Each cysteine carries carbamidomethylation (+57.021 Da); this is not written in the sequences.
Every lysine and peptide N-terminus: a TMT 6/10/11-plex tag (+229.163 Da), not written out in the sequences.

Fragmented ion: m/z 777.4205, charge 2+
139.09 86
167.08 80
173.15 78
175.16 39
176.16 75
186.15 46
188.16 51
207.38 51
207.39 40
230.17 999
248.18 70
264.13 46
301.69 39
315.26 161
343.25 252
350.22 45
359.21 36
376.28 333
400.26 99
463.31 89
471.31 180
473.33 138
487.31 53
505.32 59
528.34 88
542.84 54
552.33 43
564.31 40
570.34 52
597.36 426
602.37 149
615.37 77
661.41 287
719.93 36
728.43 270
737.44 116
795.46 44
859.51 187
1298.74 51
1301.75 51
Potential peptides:
#1 LQGS(+79.97)PTPTSK [fairly confident, 90%]
#2 LQGSPT(+79.97)PTSK [doubtful, 5%]
Modifications: phosphorylation on S4 | Protein match: Caskin-1 (CASKIN1, Q8WXD9) | Residues: 1239-1248
Assignments for the first candidate: 376.28 [y1], 463.31 [y2], 661.41 [y4], 859.51 [y6], 343.25 [b1], 471.31 [b2], 528.34 [b3], 597.36 [b4-H3PO4], 795.46 [b6-H3PO4], 315.26 [a1], 728.43 [precursor-H3PO4^2], 230.17 [tag ion]

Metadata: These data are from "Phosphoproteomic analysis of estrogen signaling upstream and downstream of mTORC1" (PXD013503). organism=Homo sapiens. Experimental condition: strain: MCF-7; material: cells; mixed conditions: estrogen; estrogen plus rapamycin. Instrument of acquisition: Q Exactive.